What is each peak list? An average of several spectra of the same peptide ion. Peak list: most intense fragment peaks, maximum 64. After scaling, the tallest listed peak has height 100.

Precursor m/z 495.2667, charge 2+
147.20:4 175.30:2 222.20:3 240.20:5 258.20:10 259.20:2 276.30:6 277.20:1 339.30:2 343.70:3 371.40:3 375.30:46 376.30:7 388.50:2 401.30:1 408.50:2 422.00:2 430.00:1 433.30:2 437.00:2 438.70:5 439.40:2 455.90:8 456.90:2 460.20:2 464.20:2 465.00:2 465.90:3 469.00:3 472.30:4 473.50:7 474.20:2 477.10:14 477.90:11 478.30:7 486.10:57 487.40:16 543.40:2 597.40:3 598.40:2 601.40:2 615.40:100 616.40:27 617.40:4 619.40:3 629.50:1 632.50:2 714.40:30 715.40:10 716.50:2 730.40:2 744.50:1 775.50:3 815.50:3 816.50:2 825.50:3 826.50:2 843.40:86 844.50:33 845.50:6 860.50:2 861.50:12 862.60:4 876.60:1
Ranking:
#1 LTREDVEK: high, 99%
Calculated mass: 988.5189 Da
Share of listed intensity explained: 72%
Source protein: Dihydrolipoyllysine-residue succinyltransferase component of 2-oxoglutarate dehydrogenase complex (sucB, P0AFG6)
Labelled peaks: [(615.40, "b5"), (843.40, "b7"), (486.10, "p-H2O^2+"), (375.30, "y3"), (844.50, "b7 isotope"), (714.40, "b6"), (616.40, "b5 isotope"), (715.40, "b6 isotope"), (258.20, "y2-H2O"), (376.30, "y3 isotope"), (276.30, "y2"), (147.20, "y1"), (371.40, "b3"), (825.50, "b7-H2O"), (815.50, "a7"), (597.40, "b5-H2O"), (775.50, "y6"), (619.40, "y5")]

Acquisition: The sample was sourced from Escherichia coli. These are CID spectra. Fragment tolerance: 0.5 m/z.